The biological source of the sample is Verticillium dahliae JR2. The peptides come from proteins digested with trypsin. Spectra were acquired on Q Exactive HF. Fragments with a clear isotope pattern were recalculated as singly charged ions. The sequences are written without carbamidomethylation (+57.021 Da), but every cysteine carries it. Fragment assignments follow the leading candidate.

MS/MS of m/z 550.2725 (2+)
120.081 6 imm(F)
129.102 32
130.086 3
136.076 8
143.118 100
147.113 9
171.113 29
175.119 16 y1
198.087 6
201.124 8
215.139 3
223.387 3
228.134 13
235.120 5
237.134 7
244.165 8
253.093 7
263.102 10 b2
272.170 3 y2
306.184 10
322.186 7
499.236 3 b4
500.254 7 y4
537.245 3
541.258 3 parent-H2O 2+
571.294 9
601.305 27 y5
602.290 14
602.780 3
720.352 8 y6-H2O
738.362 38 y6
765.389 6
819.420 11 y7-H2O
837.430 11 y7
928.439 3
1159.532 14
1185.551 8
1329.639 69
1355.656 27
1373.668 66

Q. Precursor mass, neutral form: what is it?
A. In daltons, 1098.530, from (m/z − 1.00728) × 2.

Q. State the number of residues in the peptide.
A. A total of 9 residues.

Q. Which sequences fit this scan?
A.
1. FDVHTNNPR, 90%

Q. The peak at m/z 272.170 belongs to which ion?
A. The peak at m/z 272.170 is assigned to y2, which represents the last 2 residues (PR), charge 1+.